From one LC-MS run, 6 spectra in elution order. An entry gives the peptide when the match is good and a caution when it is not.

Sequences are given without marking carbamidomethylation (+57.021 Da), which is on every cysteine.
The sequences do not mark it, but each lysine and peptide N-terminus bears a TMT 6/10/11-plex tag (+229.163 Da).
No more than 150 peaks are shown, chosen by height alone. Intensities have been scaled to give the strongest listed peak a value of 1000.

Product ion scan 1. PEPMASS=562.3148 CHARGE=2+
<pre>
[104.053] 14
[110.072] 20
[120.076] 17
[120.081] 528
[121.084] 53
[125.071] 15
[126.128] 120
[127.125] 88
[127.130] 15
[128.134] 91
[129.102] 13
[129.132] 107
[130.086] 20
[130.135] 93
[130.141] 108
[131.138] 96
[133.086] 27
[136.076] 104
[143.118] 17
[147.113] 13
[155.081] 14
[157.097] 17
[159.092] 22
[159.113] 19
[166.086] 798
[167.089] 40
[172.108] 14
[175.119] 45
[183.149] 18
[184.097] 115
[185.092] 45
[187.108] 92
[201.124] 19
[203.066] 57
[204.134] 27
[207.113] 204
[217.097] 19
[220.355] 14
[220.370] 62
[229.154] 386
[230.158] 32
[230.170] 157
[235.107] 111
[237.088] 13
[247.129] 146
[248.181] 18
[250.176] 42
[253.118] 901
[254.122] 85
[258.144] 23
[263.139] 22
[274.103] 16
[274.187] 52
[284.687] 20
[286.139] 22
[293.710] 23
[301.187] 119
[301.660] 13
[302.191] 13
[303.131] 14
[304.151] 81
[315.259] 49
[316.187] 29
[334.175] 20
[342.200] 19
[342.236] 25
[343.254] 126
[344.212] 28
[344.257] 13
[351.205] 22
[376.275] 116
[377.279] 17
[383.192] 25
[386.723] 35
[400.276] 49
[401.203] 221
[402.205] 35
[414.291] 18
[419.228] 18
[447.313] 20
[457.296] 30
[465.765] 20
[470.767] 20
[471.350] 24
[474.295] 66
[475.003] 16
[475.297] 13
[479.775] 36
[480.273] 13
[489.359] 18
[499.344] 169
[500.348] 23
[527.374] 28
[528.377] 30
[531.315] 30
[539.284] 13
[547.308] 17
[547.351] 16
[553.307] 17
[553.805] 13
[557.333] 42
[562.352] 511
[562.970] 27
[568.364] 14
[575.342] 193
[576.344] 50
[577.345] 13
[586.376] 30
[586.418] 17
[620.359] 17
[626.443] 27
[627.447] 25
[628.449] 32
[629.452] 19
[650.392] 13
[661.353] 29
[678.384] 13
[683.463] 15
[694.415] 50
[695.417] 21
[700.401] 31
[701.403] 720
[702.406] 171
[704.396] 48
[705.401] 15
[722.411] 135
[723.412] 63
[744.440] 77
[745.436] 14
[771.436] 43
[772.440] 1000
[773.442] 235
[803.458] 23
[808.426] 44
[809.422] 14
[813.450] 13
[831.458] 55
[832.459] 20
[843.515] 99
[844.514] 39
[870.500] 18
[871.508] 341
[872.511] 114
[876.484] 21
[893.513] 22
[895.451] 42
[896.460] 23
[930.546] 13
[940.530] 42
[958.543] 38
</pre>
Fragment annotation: y1+ +F = 166.086; y2+ +S = 253.118; b1+ +L = 343.254; b2+ +G = 400.276; b3+ +V = 499.344; b4+ +S = 586.376; b5+ +D = 701.403; b6+ +A = 772.440; b7+ +V = 871.508; b8+ +S = 958.543; y2-H2O+ = 235.107; y3-H2O+ = 334.175; b4-H2O+ = 568.364; b8-H2O+ = 940.530; a1+ = 315.259; a3+ = 471.350; a6+ = 744.440; a7+ = 843.515; a8+ = 930.546; parent-H2O++ = 553.307; internal-GV-CO = 129.102; internal-GV = 157.097; internal-VS-CO = 159.113; internal-VS = 187.108; internal-SD = 203.066; internal-AVS = 258.144; internal-SDA = 274.103; internal-DAV = 286.139; immonium F = 120.081; intact tag = 230.170; reporter ion = 126.128; reporter ion = 127.125; reporter ion = 127.130; reporter ion = 128.134; reporter ion = 129.132; reporter ion = 130.135; reporter ion = 130.141; reporter ion = 131.138; immonium F isotope = 121.084; y1+ isotope = 167.089; y2+ isotope = 254.122; b1+ isotope = 344.257; b3+ isotope = 500.348; parent-H2O++ isotope = 553.805; b5+ isotope = 702.406; b6+ isotope = 773.442; a7+ isotope = 844.514; b7+ isotope = 872.511
Proposed peptide: LGVSDAVSF (almost certain, 99%)
Chemical formula: C48[13C]4H83N10[15N]O16

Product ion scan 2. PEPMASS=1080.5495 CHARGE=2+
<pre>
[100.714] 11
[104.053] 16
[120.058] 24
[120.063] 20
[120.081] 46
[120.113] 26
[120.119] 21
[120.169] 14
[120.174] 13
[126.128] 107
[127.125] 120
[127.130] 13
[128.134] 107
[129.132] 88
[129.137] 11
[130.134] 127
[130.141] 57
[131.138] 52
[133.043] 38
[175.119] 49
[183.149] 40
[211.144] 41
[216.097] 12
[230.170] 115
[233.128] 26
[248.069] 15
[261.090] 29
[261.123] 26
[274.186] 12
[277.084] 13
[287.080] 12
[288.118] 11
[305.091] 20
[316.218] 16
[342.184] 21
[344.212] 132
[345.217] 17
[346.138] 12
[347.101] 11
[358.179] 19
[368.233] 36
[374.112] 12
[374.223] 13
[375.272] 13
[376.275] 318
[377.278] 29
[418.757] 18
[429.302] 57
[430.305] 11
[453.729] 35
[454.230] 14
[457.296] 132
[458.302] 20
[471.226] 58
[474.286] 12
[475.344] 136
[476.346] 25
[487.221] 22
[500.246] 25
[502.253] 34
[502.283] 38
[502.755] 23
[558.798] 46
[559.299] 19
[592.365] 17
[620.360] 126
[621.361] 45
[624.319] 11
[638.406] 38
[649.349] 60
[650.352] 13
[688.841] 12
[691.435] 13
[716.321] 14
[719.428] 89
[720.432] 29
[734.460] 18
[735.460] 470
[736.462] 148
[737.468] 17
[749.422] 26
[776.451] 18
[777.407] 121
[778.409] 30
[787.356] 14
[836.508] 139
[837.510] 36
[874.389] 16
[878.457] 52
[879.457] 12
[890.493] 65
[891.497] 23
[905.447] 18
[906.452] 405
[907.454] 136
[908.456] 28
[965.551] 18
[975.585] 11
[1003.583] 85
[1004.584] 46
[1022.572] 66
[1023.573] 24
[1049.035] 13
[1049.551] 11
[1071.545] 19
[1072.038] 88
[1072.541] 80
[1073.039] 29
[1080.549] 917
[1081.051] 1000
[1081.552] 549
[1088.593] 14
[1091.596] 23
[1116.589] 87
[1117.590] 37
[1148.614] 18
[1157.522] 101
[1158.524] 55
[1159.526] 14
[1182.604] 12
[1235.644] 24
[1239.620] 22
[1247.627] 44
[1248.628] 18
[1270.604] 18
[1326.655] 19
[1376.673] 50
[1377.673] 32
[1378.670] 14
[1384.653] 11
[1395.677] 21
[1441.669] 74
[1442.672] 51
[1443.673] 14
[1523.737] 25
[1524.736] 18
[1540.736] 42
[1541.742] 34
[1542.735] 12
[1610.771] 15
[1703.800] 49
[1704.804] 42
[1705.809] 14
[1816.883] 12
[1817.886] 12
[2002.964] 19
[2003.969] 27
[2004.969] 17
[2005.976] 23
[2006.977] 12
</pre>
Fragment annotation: y1+ +R = 175.119; y2+ +V = 274.186; y4+ +D[Dehydrated]E = 500.246; y6+ +SE = 716.321; y7+ +A = 787.356; y8+ +S = 874.389; y10+ +PW = 1157.522; y11+ +L = 1270.604; y12+ +N = 1384.653; y13+ +G = 1441.669; y14+ +V = 1540.736; y15+ +Y = 1703.800; y16+ +I = 1816.883; b1+ +N = 344.212; b2+ +I = 457.296; b3+ +Y = 620.360; b4+ +V = 719.428; b5+ +G = 776.451; b6+ +N = 890.493; b7+ +L = 1003.583; a1+ = 316.218; a2+ = 429.302; a3+ = 592.365; a4+ = 691.435; a7+ = 975.585; parent-H2O++ = 1071.545; parent-NH3++ = 1072.038; parent++ = 1080.549; internal-ASE = 288.118; intact tag = 230.170; reporter ion = 126.128; reporter ion = 127.125; reporter ion = 127.130; reporter ion = 128.134; reporter ion = 129.132; reporter ion = 129.137; reporter ion = 130.134; reporter ion = 130.141; reporter ion = 131.138; b1+ isotope = 345.217; a2+ isotope = 430.305; b2+ isotope = 458.302; b3+ isotope = 621.361; b4+ isotope = 720.432; b6+ isotope = 891.497; b7+ isotope = 1004.584; parent-NH3++ isotope = 1072.541; parent-NH3++ 2nd isotope = 1073.039; parent++ isotope = 1081.051; parent++ 2nd isotope = 1081.552; y10+ isotope = 1158.524; y10+ 2nd isotope = 1159.526; y13+ isotope = 1442.672; y13+ 2nd isotope = 1443.673; y14+ isotope = 1541.742; y14+ 2nd isotope = 1542.735; y15+ isotope = 1704.804; y15+ 2nd isotope = 1705.809; y16+ isotope = 1817.886
Proposed peptide: NIYVGNLPWSASED[Dehydrated]EVR (about even, 45%); else NIYVGNLPWSASEDE[Dehydrated]VR (less likely, 35%); else something else (less likely, 20%)
The fragments leave the site open.
Source protein: RNA-binding protein (DQK91_13565, A0A6P1ZFQ6); Protein positions: 4-20

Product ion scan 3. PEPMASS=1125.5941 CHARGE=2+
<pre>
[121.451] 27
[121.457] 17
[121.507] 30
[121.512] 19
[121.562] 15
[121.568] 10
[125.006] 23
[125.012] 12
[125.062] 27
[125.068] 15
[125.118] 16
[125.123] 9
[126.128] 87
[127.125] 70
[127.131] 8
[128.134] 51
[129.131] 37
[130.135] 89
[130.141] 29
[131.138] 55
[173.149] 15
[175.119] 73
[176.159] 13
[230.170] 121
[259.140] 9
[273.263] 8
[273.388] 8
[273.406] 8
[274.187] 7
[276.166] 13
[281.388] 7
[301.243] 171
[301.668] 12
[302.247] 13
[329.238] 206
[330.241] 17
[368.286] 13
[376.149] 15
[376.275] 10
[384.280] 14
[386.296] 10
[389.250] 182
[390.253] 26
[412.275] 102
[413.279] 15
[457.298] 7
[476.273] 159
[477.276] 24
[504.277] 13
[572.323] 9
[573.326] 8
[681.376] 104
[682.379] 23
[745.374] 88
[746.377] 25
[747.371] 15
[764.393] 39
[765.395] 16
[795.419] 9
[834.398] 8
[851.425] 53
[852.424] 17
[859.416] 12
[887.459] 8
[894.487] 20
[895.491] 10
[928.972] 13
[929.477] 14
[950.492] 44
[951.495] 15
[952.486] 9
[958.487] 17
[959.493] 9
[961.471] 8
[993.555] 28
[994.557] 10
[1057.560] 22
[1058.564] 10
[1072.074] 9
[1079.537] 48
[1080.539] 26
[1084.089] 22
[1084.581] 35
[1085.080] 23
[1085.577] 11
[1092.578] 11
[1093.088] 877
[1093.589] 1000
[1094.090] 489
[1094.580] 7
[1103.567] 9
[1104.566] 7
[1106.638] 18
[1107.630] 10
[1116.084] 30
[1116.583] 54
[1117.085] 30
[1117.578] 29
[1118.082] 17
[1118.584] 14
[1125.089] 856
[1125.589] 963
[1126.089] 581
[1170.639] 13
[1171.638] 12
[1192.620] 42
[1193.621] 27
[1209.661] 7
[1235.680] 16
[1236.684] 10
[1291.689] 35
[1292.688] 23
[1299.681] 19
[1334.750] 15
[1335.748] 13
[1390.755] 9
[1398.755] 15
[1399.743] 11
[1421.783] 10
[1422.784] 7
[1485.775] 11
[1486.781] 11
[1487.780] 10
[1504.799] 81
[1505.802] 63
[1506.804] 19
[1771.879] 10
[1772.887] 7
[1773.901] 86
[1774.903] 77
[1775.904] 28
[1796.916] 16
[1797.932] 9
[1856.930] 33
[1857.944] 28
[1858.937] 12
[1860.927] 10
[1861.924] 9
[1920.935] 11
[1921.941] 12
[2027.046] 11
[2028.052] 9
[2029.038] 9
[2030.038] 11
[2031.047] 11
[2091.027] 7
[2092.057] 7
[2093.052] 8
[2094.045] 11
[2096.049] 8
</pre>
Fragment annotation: y1+ +R = 175.119; y2+ +T = 276.166; y3+ +L = 389.250; y4+ +D = 504.277; y6+ +PY = 764.393; y7+ +S = 851.425; y8+ +V = 950.492; y9+ +E = 1079.537; y10+ +I = 1192.620; y11+ +V = 1291.689; y12+ +V = 1390.755; y13+ +N = 1504.799; y16+ +PGD = 1773.901; y16++ = 887.459; y17+ +M[Oxidation] = 1920.935; b1+ +V = 329.238; b2+ +M[Oxidation] = 476.273; b5+ +PGD = 745.374; b6+ +N = 859.416; b7+ +V = 958.487; b8+ +V = 1057.560; b9+ +I = 1170.639; b10+ +E = 1299.681; b11+ +V = 1398.755; b12+ +S = 1485.775; b15+ +PYD = 1860.927; y2-NH3+ = 259.140; y6-NH3+ = 747.371; y7-NH3+ = 834.398; y17-CH4SO+ = 1856.930; b2-CH4SO+ = 412.275; b5-CH4SO+ = 681.376; b6-CH4SO+ = 795.419; b7-CH4SO+ = 894.487; b8-CH4SO+ = 993.555; b9-CH4SO+ = 1106.638; b10-CH4SO+ = 1235.680; b11-CH4SO+ = 1334.750; b12-CH4SO+ = 1421.783; b15-CH4SO+ = 1796.916; a1+ = 301.243; parent-CH4SO++ = 1093.088; parent-H2O++ = 1116.084; parent-NH3++ = 1116.583; parent++ = 1125.089; internal-PYD = 376.149; intact tag = 230.170; reporter ion = 126.128; reporter ion = 127.125; reporter ion = 127.131; reporter ion = 128.134; reporter ion = 129.131; reporter ion = 130.135; reporter ion = 130.141; reporter ion = 131.138; a1+ isotope = 302.247; b1+ isotope = 330.241; y3+ isotope = 390.253; b2-CH4SO+ isotope = 413.279; b2+ isotope = 477.276; b5-CH4SO+ isotope = 682.379; b5+ isotope = 746.377; y6+ isotope = 765.395; y7+ isotope = 852.424; b7-CH4SO+ isotope = 895.491; y8+ isotope = 951.495; b7+ isotope = 959.493; b8-CH4SO+ isotope = 994.557; b8+ isotope = 1058.564; y9+ isotope = 1080.539; parent-CH4SO++ isotope = 1093.589; parent-CH4SO++ 2nd isotope = 1094.090; parent-NH3++ isotope = 1117.085; parent-NH3++ 2nd isotope = 1117.578; parent-NH3++ 3rd isotope = 1118.082; parent++ isotope = 1125.589; parent++ 2nd isotope = 1126.089; b9+ isotope = 1171.638; y10+ isotope = 1193.621; b10-CH4SO+ isotope = 1236.684; y11+ isotope = 1292.688; b11-CH4SO+ isotope = 1335.748; b12-CH4SO+ isotope = 1422.784; b12+ isotope = 1486.781; b12+ 2nd isotope = 1487.780; y13+ isotope = 1505.802; y13+ 2nd isotope = 1506.804; y16+ isotope = 1774.903; y16+ 2nd isotope = 1775.904; b15-CH4SO+ isotope = 1797.932; y17-CH4SO+ isotope = 1857.944; y17-CH4SO+ 2nd isotope = 1858.937; b15+ isotope = 1861.924; y17+ isotope = 1921.941
Proposed peptide: VM[Oxidation]PGDNVVIEVSPYDLTR as its M+1 isotope (almost certain, 99%)
Chemical formula: C96[13C]4H162N23[15N]O32S; Source protein: Translation initiation factor IF-1 (infA, A0A6P1ZG19); Protein positions: 47-64

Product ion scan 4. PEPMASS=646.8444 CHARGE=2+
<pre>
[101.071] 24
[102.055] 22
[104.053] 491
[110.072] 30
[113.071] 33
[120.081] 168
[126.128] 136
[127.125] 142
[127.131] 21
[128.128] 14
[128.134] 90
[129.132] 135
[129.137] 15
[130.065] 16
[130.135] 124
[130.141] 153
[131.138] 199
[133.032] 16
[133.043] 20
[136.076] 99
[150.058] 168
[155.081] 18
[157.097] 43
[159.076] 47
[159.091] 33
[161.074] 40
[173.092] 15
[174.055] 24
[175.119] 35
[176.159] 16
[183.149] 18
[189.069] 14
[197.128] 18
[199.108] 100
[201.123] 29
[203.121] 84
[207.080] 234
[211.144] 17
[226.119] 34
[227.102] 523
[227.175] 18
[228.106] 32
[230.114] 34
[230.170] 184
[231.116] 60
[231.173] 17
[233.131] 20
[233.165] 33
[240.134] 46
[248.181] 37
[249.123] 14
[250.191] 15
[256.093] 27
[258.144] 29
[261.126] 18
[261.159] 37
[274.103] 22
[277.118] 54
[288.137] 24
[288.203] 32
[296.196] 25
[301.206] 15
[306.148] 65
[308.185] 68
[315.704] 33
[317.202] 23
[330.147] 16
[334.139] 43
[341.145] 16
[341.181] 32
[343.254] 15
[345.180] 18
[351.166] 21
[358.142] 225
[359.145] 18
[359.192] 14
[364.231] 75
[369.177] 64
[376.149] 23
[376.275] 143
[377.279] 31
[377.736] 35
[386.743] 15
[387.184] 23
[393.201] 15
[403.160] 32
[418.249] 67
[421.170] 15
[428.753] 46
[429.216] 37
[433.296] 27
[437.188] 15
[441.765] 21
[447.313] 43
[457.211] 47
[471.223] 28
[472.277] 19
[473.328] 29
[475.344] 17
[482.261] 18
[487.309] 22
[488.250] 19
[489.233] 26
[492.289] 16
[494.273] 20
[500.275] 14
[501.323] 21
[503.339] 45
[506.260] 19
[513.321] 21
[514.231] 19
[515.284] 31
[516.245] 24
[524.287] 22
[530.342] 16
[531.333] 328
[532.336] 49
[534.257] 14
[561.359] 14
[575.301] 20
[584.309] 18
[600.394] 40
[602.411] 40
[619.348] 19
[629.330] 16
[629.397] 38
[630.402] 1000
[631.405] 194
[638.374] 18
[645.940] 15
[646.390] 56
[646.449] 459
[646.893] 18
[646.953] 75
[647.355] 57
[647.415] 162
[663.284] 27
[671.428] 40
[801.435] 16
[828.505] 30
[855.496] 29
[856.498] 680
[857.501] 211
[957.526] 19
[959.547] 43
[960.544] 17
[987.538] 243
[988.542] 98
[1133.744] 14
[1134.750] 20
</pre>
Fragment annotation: y1+ +M = 150.058; y2+ +G = 207.080; y3+ +V = 306.148; y4+ +M = 437.188; y6+ +PE = 663.284; b1+ +S = 317.202; b2+ +T = 418.249; b3+ +I = 531.333; b4+ +V = 630.402; b6+ +PE = 856.498; b7+ +M = 987.538; y2-H2O+ = 189.069; y3-H2O+ = 288.137; b3-H2O+ = 513.321; a3+ = 503.339; a4+ = 602.411; a6+ = 828.505; a7+ = 959.547; internal-VG = 157.097; internal-VP = 197.128; internal-PE-CO = 199.108; internal-MV-CO = 203.121; internal-PE = 227.102; internal-MV = 231.116; internal-PEM = 358.142; internal-VPEM = 457.211; internal-PEMVG = 514.231; immonium E = 102.055; immonium M = 104.053; intact tag = 230.170; reporter ion = 126.128; reporter ion = 127.125; reporter ion = 127.131; reporter ion = 128.128; reporter ion = 128.134; reporter ion = 129.132; reporter ion = 129.137; reporter ion = 130.135; reporter ion = 130.141; reporter ion = 131.138; internal-PE isotope = 228.106; intact tag isotope = 231.173; internal-PEM isotope = 359.145; b3+ isotope = 532.336; b4+ isotope = 631.405; b6+ isotope = 857.501; a7+ isotope = 960.544; b7+ isotope = 988.542
Proposed peptide: STIVPEMVGM (almost certain, 99%)
Chemical formula: C53[13C]4H98N11[15N]O17S2; Source protein: Small ribosomal subunit protein uS19 (rpsS, A0A6P1ZCM3); Protein positions: 38-47

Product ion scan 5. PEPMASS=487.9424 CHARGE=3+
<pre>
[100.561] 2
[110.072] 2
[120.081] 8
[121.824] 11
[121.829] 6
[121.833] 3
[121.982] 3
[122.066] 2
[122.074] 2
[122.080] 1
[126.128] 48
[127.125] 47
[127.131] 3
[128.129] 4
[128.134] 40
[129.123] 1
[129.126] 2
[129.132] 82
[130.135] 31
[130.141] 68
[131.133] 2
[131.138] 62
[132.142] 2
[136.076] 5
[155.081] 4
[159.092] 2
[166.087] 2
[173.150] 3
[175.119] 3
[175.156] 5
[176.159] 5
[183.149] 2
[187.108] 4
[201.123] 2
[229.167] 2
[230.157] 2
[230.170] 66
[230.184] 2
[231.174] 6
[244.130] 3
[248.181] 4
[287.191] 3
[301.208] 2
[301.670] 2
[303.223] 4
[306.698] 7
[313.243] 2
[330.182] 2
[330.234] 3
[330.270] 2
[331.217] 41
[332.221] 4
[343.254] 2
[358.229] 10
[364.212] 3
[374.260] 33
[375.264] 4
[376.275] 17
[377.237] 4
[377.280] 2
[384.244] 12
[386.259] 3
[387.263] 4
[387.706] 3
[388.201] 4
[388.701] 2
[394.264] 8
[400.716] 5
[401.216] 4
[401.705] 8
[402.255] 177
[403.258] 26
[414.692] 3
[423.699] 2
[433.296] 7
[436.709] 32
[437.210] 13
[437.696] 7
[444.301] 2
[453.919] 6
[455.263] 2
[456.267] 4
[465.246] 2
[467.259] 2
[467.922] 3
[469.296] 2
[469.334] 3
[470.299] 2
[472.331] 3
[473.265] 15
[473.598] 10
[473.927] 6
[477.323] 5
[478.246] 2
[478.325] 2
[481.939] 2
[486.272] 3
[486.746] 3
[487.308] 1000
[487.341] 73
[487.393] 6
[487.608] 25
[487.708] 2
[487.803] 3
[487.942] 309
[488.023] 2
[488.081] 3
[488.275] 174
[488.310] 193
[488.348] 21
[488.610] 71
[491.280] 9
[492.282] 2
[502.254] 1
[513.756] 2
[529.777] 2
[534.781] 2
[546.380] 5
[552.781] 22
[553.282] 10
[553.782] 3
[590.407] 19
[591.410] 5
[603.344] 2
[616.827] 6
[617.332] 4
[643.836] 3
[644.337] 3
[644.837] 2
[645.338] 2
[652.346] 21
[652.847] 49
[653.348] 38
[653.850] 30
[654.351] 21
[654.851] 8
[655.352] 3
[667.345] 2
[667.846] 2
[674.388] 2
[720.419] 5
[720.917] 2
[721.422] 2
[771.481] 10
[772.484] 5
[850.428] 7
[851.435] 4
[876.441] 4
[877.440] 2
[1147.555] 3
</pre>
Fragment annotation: y1+ +K = 376.275; y2+ +T = 477.323; y3+ +L = 590.407; y4++ +D[Cation:Na] = 364.212; y6++ +PF = 486.272; b1+ +F = 377.237; b2+ +N = 491.280; y2-H2O++ = 230.157; y3-NH3++ = 287.191; y7-NH3++ = 534.781; b2-H2O+ = 473.265; parent-H2O+++ = 481.939; parent+++ = 487.942; immonium F = 120.081; intact tag = 230.170; reporter ion = 126.128; reporter ion = 127.125; reporter ion = 127.131; reporter ion = 128.129; reporter ion = 128.134; reporter ion = 129.126; reporter ion = 129.132; reporter ion = 130.135; reporter ion = 130.141; reporter ion = 131.133; reporter ion = 131.138; reporter ion isotope = 132.142; intact tag isotope = 231.174; y1+ isotope = 377.280; y2+ isotope = 478.325; parent+++ isotope = 488.275; parent+++ 2nd isotope = 488.610; b2+ isotope = 492.282; y3+ isotope = 591.410
Proposed peptide: FNPFDLTK with a sodium ion in place of a proton (+21.982 Da); the site is not settled (about even, 40%); else something else (about even, 60%)

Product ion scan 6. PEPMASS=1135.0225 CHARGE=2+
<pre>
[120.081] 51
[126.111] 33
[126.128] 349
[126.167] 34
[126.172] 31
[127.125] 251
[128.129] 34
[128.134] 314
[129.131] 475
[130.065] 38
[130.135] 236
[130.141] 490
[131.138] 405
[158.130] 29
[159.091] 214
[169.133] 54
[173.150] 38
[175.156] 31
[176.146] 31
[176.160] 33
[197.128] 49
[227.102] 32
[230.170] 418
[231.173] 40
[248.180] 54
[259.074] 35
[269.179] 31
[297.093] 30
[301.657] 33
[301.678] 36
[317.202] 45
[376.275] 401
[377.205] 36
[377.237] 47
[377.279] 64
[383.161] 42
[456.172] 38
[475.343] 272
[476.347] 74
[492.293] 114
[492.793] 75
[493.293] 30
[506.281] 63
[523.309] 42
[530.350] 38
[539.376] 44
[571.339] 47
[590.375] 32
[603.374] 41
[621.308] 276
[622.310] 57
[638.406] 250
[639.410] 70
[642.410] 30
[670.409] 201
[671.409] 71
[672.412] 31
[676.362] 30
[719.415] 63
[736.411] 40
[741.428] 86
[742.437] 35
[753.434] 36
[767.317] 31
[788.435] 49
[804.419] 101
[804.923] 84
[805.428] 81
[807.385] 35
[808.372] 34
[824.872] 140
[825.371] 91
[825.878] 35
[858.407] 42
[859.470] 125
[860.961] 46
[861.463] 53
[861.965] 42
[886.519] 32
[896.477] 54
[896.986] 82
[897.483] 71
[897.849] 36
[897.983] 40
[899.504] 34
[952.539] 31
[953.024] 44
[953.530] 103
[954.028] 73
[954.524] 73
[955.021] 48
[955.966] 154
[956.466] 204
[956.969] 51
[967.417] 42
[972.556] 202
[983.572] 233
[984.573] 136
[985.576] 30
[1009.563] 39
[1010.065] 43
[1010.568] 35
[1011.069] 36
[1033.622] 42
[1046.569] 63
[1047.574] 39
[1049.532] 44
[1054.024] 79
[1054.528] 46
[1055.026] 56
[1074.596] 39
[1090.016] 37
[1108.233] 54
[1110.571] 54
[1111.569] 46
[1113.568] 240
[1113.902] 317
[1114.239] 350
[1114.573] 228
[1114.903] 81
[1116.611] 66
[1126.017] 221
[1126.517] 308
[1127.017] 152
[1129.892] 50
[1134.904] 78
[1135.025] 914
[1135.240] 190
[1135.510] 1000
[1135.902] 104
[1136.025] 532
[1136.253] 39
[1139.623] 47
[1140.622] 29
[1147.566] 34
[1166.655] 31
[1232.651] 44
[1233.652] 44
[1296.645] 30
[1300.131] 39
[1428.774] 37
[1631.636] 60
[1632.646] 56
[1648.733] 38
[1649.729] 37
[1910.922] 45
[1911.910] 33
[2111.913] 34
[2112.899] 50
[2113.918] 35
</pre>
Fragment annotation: y1+ +K = 376.275; y2+ +V = 475.343; y3+ +Y = 638.406; y4+ +D = 753.434; y10+ = 1648.733; y10++ = 824.872; b1+ +F = 377.237; b2+ +E = 506.281; b3+ +D = 621.308; b4+ +W = 807.385; b5+ +C = 967.417; b10+ = 1631.636; y4-NH3+ = 736.411; parent-H2O++ = 1126.017; parent++ = 1135.025; immonium F = 120.081; immonium W = 159.091; intact tag = 230.170; reporter ion = 126.128; reporter ion = 127.125; reporter ion = 128.129; reporter ion = 128.134; reporter ion = 129.131; reporter ion = 130.135; reporter ion = 130.141; reporter ion = 131.138; intact tag isotope = 231.173; y1+ isotope = 377.279; y2+ isotope = 476.347; b3+ isotope = 622.310; y3+ isotope = 639.410; y10++ isotope = 825.371; y10++ 2nd isotope = 825.878; parent-H2O++ isotope = 1126.517; parent-H2O++ 2nd isotope = 1127.017; b10+ isotope = 1632.646; y10+ isotope = 1649.729
Proposed peptide: FEDWCPEWVDYVK with a calcium ion in place of two protons (+37.947 Da); the site is not settled (highly likely, 90%)
Source protein: Sulfite reductase (tusE, A0A6P1ZFL0); Protein positions: 22-34

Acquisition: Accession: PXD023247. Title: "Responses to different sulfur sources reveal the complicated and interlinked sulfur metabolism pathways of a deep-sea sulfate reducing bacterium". The sample is from Oceanidesulfovibrio marinus. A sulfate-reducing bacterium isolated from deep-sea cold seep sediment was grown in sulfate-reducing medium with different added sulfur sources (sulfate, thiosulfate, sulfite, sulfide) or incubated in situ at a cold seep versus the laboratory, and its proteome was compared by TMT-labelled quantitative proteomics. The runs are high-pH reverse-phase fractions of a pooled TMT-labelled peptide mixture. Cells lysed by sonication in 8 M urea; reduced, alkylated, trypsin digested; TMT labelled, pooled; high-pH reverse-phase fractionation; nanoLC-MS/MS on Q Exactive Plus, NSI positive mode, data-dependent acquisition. Sample conditions: run type: fraction series; strain: CS1; material: cells. Digestion was done with trypsin. Spectra were acquired by HCD fragmentation; the instrument was Q Exactive Plus.